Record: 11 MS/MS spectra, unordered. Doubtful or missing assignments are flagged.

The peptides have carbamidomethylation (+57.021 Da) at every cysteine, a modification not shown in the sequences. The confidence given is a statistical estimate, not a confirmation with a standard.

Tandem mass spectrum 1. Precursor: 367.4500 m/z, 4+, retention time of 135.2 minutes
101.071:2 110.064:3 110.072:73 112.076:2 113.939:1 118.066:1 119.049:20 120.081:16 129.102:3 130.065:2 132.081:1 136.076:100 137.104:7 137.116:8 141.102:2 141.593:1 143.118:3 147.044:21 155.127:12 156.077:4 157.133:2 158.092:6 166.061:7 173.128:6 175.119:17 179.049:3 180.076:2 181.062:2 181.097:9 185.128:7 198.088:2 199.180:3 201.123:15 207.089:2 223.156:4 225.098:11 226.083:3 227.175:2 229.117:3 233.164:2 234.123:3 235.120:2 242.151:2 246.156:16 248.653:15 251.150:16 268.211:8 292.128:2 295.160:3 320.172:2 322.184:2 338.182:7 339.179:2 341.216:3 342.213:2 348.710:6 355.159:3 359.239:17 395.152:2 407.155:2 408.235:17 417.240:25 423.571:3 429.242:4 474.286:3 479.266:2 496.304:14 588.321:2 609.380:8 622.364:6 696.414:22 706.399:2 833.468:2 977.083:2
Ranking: {"YQDIIHSIHLAR selected as M+1": "more likely than not, 65%", "YQ[+0.9840]DIIHSIHLAR": "less likely, 25%"}
From protein: Tyrosine-protein kinase BAZ1B (BAZ1B, Q9UIG0)
Organism: Homo sapiens
Matched peaks under the best match:
immonium Y: 136.076
immonium H: 110.072
y7^2: 417.240
y6: 696.414
y3: 359.239
y1: 175.119
y7-H2O^2: 408.235
IH internal: 251.150
y2: 246.156
SI internal: 201.123
y4^2: 248.653
y4: 496.304
HS internal: 225.098
y5: 609.380
LA internal: 185.128
IHS internal: 338.182
y6^2: 348.710
SI-CO internal: 173.128
y1-NH3: 158.092
IH-CO internal: 223.156
II-CO internal: 199.180
DI internal: 229.117
LA-CO internal: 157.133
immonium Q: 101.071
y7: 833.468
y3-NH3: 342.213
b3: 407.155
y4-NH3: 479.266
b2: 292.128
IHS-H2O internal: 320.172
HS-H2O internal: 207.089
II internal: 227.175

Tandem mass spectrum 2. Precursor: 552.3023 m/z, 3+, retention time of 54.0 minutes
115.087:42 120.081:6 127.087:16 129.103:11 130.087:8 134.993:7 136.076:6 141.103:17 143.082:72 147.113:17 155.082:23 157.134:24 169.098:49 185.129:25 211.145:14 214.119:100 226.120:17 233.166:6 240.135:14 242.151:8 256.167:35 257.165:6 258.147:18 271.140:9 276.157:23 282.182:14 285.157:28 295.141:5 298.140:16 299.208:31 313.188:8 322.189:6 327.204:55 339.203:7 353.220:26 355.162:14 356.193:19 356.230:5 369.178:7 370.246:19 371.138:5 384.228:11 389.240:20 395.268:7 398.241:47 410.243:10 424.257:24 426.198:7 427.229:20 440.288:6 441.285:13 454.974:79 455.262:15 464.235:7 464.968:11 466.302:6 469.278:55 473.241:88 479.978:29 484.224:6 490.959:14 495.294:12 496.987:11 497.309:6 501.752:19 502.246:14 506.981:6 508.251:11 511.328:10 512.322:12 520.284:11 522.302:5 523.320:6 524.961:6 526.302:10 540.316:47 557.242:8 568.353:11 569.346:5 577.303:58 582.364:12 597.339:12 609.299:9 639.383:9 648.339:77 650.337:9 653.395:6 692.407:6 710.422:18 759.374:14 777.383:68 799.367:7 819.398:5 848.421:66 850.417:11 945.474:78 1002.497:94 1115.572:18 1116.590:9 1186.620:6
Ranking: {"AAALAAALGPAEAGMLEK": "almost certain, 99%"}
Cleavages seen: 16 of 17
From protein: 5'-AMP-activated protein kinase subunit gamma-2 (PRKAG2, Q9UGJ0)
Organism: Homo sapiens
Residues whose order the peaks leave open: none
Matched peaks:
b3: 214.119
y10: 1002.497
y9^2: 473.241
y9: 945.474
y6: 648.339
b2: 143.082
y7: 777.383
y8: 848.421
y5: 577.303
b4: 327.204
b6: 469.278
PA internal: 169.098
b7: 540.316
b5: 398.241
a2: 115.087
AAL internal: 256.167
a4: 299.208
AL internal: 185.129
AL-CO internal: 157.134
GP internal: 155.082
y2: 276.157
y3: 389.240
y10^2: 501.752
a5: 370.246
y2-H2O: 258.147
b9: 710.422
y11: 1115.572
GPA internal: 226.120
PA-CO internal: 141.103
y1: 147.113
PAE internal: 298.140
GP-CO internal: 127.087
GPAE internal: 355.162
y7-H2O: 759.374
a6: 441.285
a7: 512.322
y4: 520.284
y1-H2O: 129.103
ALG internal: 242.151
AALG internal: 313.188
y1-NH3: 130.087
PAEAGM internal: 557.242
ALGP internal: 339.203
PAEA internal: 369.178
PAEAG internal: 426.198
y9-H2O^2: 464.235
b8: 653.395
y12: 1186.620
b9-H2O: 692.407
b7-H2O: 522.302

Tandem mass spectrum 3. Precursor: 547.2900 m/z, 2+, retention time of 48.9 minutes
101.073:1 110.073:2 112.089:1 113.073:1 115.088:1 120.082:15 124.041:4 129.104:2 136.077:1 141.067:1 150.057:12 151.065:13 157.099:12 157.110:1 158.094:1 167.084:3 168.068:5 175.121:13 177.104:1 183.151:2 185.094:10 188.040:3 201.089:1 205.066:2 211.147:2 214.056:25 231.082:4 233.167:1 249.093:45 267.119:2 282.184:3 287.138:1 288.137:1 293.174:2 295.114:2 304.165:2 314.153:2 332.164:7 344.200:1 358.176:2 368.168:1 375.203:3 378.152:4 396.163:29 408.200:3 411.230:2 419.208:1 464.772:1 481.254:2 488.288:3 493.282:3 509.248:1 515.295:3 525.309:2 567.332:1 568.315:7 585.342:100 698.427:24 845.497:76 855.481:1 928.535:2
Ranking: {"TM[+15.9949]FLPLAER": "almost certain, 99%"}
Cleavages seen: 7 of 8
From protein: N-alpha-acetyltransferase 25, NatB auxiliary subunit (NAA25, Q14CX7)
Organism: Homo sapiens
Residues whose order the peaks leave open: T1-M2
Matched peaks:
y5: 585.342
y7: 845.497
b2: 249.093
b3: 396.163
y6: 698.427
immonium F: 120.082
y1: 175.121
b2-CH4SO: 185.094
y5-NH3: 568.315
b3-CH4SO: 332.164
b3-H2O: 378.152
b2-H2O: 231.082
y4: 488.288
y3: 375.203
PLA internal: 282.184
M[+15.9949]FL internal: 408.200
parent-CH4SO^2: 515.295
M[+15.9949]F internal: 295.114
a4: 481.254
LP-CO internal: 183.151
M[+15.9949]F-CO internal: 267.119
y5^2: 293.174
y3-NH3: 358.176
LP internal: 211.147
y8-CH4SO: 928.535
PLAE internal: 411.230
y2: 304.165
y5-H2O: 567.332
a3: 368.168
immonium R-NH3: 112.089
y1-NH3: 158.094
AE internal: 201.089
b4: 509.248
y2-NH3: 287.138
y1-H2O: 157.110

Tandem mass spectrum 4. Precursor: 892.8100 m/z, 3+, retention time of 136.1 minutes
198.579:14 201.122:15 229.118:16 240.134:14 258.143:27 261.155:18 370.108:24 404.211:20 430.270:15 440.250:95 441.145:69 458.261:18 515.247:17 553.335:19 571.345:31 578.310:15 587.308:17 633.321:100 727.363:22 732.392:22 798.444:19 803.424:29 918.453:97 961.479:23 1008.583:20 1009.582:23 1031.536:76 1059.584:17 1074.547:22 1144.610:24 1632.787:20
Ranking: {"SLSGLLPAQTSLEYALLDAVTQQEK selected as M+1": "highly likely, 90%"}
Cleavages seen: 10 of 24
From protein: NHL repeat-containing protein 2 (NHLRC2, Q8NBF2)
Organism: Homo sapiens
Residues whose order the peaks leave open: S1-L2, S3-L5, P7-A15, T21-Q22, Q23-K25
Matched peaks:
y5: 633.321
y8: 918.453
b5-H2O: 440.250
y9: 1031.536
b6: 571.345
y7: 803.424
y2-H2O: 258.143
y10: 1144.610
y6: 732.392
y3: 404.211
b6-H2O: 553.335
b5: 458.261
y4-NH3: 515.247
LD internal: 229.118
b2: 201.122

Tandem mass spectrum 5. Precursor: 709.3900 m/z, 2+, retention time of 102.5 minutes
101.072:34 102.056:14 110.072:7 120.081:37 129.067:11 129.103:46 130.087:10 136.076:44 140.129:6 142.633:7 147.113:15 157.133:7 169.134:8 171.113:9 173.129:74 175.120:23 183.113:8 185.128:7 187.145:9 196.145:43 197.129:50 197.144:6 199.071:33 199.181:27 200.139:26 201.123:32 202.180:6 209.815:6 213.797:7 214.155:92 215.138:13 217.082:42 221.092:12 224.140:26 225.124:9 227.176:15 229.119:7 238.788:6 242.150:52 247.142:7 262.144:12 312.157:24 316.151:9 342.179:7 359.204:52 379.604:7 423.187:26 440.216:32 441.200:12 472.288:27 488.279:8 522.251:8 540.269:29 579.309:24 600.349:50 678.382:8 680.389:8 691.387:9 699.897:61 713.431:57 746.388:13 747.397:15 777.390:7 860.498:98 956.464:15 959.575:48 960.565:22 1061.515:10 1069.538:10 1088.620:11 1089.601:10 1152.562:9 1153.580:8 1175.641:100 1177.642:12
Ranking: {"QLSEVFIQLPSR selected as M+1": "highly likely, 90%"}
Cleavages seen: 9 of 11
Residues whose order the peaks leave open: Q1-L2, P10-S11
Matched peaks:
y10: 1175.641
y7: 860.498
a2: 214.155
LS-CO internal: 173.129
parent-H2O^2: 699.897
y6: 713.431
b2: 242.150
y3: 359.204
y5: 600.349
y8: 959.575
SE internal: 217.082
immonium F: 120.081
a1: 101.072
SE-H2O internal: 199.071
LS internal: 201.123
b4-H2O: 440.216
b5-NH3: 540.269
y4: 472.288
b2-H2O: 224.140
b3-NH3: 312.157
y1: 175.120
immonium E: 102.056
b4-NH3: 441.200
y9: 1088.620
SEV internal: 316.151
b2-NH3: 225.124
LS-H2O internal: 183.113
y3-NH3: 342.179
VF internal: 247.142
EV internal: 229.119

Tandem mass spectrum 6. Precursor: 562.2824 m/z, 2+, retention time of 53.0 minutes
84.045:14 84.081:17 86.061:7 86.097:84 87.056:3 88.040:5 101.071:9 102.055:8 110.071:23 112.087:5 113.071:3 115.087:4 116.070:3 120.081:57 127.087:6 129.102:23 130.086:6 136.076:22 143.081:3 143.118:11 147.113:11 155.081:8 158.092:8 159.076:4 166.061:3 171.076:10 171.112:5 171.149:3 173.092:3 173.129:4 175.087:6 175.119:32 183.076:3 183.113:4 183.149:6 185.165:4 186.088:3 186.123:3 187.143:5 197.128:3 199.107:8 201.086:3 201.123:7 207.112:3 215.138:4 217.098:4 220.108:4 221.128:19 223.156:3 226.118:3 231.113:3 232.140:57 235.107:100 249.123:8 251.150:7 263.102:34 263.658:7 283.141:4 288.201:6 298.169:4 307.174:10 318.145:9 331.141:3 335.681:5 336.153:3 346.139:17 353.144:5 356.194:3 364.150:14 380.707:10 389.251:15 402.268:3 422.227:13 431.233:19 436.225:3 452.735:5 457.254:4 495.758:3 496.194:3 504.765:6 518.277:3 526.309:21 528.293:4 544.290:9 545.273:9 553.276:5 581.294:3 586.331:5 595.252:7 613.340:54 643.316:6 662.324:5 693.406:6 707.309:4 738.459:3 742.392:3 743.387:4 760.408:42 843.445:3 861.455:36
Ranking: {"N[+0.9840]FTFSHTLR": "almost certain, 99%"}
Cleavages seen: 8 of 8
From protein: Laminin subunit alpha-3 (LAMA3, Q16787)
Organism: Homo sapiens
Residues whose order the peaks leave open: none
Matched peaks:
a2: 235.107
immonium L/I: 86.097
immonium F: 120.081
y5: 613.340
y6: 760.408
y7: 861.455
b2: 263.102
y1: 175.119
immonium H: 110.071
y4: 526.309
FT-CO internal: 221.128
y7^2: 431.233
b3-H2O: 346.139
y3: 389.251
b3: 364.150
y7-H2O^2: 422.227
y6^2: 380.707
y5^2: 307.174
y1-NH3: 158.092
FT internal: 249.123
y4^2: 263.658
y8^2: 504.765
y2: 288.201
TL-CO internal: 187.143
immonium R-NH3: 112.087
a1: 88.040
parent-H2O^2: 553.276
TL internal: 215.138
y6-NH3: 743.387
y5-H2O^2: 298.169
TL-H2O internal: 197.128
y8-H2O^2: 495.758
a3: 336.153
y6-H2O: 742.392
y7-H2O: 843.445
FT-H2O internal: 231.113

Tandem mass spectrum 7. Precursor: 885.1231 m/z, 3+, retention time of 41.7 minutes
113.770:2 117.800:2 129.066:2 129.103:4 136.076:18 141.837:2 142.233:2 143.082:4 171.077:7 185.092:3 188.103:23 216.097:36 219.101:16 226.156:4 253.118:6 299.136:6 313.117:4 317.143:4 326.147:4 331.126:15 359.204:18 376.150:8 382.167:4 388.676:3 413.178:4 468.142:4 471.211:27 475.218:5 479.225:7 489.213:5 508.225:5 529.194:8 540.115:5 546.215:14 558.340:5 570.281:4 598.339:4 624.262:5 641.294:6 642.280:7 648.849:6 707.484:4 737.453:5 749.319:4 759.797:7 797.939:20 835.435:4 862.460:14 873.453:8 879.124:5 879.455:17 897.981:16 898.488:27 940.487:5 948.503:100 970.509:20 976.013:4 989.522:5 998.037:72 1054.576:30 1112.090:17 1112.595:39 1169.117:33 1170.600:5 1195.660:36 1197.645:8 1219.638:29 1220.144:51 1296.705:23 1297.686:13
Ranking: {"NTTNDLVTAEAQVTPKPWEAKPSR": "almost certain, 99%"}
Cleavages seen: 15 of 23
From protein: RecQ-mediated genome instability protein 1 (RMI1, Q9H9A7)
Organism: Homo sapiens
Residues whose order the peaks leave open: N1-T2, A11-V13, P15-K16, W18-E19, A20-K21, P22-R24
Matched peaks:
y17^2: 948.503
y18^2: 998.037
y22^2 13C: 1220.144
y20^2 13C: 1112.595
y10: 1195.660
b2: 216.097
y21^2: 1169.117
y19^2: 1054.576
y22^2: 1219.638
y16^2 13C: 898.488
a2: 188.103
y11: 1296.705
y14^2: 797.939
y8: 970.509
y3: 359.204
y20^2: 1112.090
parent-NH3^3: 879.455
y16^2: 897.981
TND internal: 331.126
y15^2: 862.460
b5: 546.215
b5-NH3: 529.194
y7: 873.453
b6-NH3: 642.280
b3-H2O: 299.136
b6-H2O: 641.294
y11^2: 648.849
parent-H2O^3: 879.124
y18-NH3^2: 989.522
y5: 558.340
PK internal: 226.156
b4-H2O: 413.178
y10^2: 598.339
TND-H2O internal: 313.117
b3: 317.143
PS internal: 185.092

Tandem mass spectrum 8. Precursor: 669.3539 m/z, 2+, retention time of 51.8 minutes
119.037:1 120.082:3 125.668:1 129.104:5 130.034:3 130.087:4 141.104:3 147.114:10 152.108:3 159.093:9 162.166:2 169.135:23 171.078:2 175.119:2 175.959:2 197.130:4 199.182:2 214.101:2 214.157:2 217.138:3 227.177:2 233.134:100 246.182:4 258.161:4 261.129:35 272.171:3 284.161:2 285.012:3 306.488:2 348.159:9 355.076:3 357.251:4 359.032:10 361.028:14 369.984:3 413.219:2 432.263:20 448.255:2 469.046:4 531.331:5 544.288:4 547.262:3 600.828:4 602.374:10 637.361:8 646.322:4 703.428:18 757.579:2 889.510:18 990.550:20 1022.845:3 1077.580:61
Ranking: {"M[+15.9949]ISTWTAVWVK": "almost certain, 99%"}
Cleavages seen: 9 of 10
From protein: Serine incorporator 2 (SERINC2, Q96SA4)
Organism: Homo sapiens
Residues whose order the peaks leave open: M1-I2
Matched peaks:
a2: 233.134
y9: 1077.580
b2: 261.129
y8: 990.550
y3: 432.263
y6: 703.428
y7: 889.510
y1: 147.114
y5: 602.374
immonium W: 159.093
b3: 348.159
y1-H2O: 129.104
y4: 531.331
y2: 246.182
b2-CH4SO: 197.130
y1-NH3: 130.087
b3-CH4SO: 284.161

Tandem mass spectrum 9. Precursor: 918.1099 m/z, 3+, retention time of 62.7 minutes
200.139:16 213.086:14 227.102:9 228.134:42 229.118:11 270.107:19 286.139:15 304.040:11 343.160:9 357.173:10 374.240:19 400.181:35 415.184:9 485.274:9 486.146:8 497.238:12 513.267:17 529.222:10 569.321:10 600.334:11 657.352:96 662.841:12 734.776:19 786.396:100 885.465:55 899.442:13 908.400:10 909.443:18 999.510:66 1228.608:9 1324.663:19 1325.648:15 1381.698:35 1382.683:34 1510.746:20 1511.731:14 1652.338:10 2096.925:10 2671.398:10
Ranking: {"GDINIEGPSMNIEGPDLNVEGPEGGLK selected as M+1": "highly likely, 90%"}
Cleavages seen: 12 of 26
From protein: Neuroblast differentiation-associated protein AHNAK (AHNAK, Q09666)
Organism: Homo sapiens
Residues whose order the peaks leave open: G1-I3, E6-I12, P15-L17, P22-E23, G24-K27
Matched peaks:
y8: 786.396
y7: 657.352
y10: 999.510
y9: 885.465
IN internal: 228.134
y14: 1381.698
b4: 400.181
y15: 1510.746
y13: 1324.663
GPD internal: 270.107
y4: 374.240
b5: 513.267
IN-CO internal: 200.139
b3: 286.139
PD internal: 213.086
y13^2: 662.841
y6: 600.334
DI internal: 229.118
DIN internal: 343.160
y5-H2O: 485.274
PE internal: 227.102

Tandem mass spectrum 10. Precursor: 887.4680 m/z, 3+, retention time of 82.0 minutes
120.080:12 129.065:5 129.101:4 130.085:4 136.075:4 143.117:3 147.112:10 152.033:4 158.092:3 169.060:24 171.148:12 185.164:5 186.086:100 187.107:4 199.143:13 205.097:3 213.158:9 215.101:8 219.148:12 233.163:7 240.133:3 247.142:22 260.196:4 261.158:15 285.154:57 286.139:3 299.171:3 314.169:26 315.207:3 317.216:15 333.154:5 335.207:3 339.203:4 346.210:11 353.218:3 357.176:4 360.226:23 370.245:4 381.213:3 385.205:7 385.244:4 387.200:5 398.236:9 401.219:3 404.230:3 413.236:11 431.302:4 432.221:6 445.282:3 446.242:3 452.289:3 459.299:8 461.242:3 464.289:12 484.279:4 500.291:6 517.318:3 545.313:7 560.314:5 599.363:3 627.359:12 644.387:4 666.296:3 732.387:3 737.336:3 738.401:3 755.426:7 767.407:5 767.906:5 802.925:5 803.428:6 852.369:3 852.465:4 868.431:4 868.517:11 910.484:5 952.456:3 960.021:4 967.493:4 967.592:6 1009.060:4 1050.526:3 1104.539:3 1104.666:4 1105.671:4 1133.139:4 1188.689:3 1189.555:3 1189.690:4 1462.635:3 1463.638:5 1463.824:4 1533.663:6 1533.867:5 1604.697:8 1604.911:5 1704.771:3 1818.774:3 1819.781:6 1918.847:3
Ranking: {"GQVLFVVVDVAADNEHVLQYFGLK": "highly likely, 90%"}
Cleavages seen: 11 of 23
From protein: Protein disulfide-isomerase A2 (PDIA2, Q13087)
Organism: Homo sapiens
Residues whose order the peaks leave open: G1-Q2, V7-H16, V17-Q19
Matched peaks:
b2: 186.086
b3: 285.154
VVD internal: 314.169
b2-NH3: 169.060
VLF internal: 360.226
y3: 317.216
immonium F: 120.080
y5: 627.359
y4: 464.289
FVV internal: 346.210
VVVD internal: 413.236
y1: 147.112
b4: 398.236
b5: 545.313
VDVA internal: 385.205
immonium Y: 136.075
b6: 644.387
y8^2: 484.279
y1-NH3: 130.085
DVAA internal: 357.176
y1-H2O: 129.101
y2: 260.196
a4: 370.245
DVA internal: 286.139
a2: 158.092
b4-NH3: 381.213

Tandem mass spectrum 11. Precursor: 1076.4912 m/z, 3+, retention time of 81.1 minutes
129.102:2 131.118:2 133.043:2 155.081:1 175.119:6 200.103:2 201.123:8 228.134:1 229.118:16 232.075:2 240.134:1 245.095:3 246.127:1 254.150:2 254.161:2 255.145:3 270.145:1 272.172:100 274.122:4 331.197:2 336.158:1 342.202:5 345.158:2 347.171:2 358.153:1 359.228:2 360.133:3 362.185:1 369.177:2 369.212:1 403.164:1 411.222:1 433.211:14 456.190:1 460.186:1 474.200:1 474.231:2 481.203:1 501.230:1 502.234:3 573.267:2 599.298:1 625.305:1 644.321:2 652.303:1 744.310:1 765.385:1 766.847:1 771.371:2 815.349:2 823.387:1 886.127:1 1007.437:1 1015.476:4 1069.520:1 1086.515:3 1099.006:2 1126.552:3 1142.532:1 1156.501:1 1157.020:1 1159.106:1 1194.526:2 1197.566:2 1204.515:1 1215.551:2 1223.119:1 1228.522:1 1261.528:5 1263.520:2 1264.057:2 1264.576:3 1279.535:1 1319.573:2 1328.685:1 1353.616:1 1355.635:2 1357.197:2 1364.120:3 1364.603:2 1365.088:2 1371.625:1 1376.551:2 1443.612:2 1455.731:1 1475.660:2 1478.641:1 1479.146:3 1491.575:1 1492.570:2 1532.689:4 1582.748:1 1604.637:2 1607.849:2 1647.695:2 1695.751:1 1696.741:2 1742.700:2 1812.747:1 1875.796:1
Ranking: {"VELCAQGSADLAHLDDGPYEAGGEKEQDPR": "almost certain, 99%"}
Cleavages seen: 17 of 29
From protein: Integrin alpha-7 (ITGA7, Q13683)
Organism: Homo sapiens
Residues whose order the peaks leave open: V1-E2, G7-A9, L11-A12, L14-D15, P18-E20, G22-E24, K25-D28
Matched peaks:
y2: 272.172
b2: 229.118
a2: 201.123
y1: 175.119
b3: 342.202
LC internal: 274.122
y9: 1015.476
y14: 1532.689
b28^2 13C: 1479.146
y10: 1086.515
CAQ internal: 360.133
y2-NH3: 255.145
b4: 502.234
CA internal: 232.075
y15-H2O^2: 815.349
y25-NH3^2: 1319.573
y24^2: 1264.057
AQ internal: 200.103
immonium C(cam): 133.043
LCA internal: 345.158
y27^2: 1443.612
y2-H2O: 254.161
y20^2: 1099.006
y15: 1647.695
y13: 1475.660
b12-H2O: 1197.566
b12: 1215.551
b5: 573.267
b16 13C: 1696.741
y17: 1875.796
KEQD internal: 501.230
y14^2: 766.847
y21^2: 1156.501
ELC internal: 403.164
ELCA internal: 474.200
HLDD internal: 481.203
b24^2: 1228.522
b28^2: 1478.641
GP internal: 155.081
b16: 1695.751
LC-CO internal: 246.127

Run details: In terms of species, the sample is from Homo sapiens. Peptides were produced with trypsin as the protease. Fragmentation = HCD.